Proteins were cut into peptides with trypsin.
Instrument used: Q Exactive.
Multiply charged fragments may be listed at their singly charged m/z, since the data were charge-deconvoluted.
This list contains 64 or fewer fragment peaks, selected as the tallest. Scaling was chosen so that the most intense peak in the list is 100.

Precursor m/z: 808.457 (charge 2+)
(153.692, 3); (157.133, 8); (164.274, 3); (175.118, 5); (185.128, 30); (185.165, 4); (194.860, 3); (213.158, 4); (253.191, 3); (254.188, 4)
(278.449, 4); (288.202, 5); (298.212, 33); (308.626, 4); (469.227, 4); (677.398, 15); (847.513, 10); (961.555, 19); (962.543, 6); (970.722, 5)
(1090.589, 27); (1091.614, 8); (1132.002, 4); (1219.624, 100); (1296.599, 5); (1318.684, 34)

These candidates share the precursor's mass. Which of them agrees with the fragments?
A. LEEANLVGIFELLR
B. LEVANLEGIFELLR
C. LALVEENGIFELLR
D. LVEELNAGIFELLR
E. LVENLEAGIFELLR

C, LALVEENGIFELLR.

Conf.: 0.99
Marked peaks:
  157.133 a2
  175.118 y1
  185.128 b2
  185.165 int(LV-CO)
  213.158 int(LV)
  288.202 y2
  298.212 b3
  677.398 y5
  847.513 y7
  961.555 y8
  1090.589 y9
  1219.624 y10
  1318.684 y11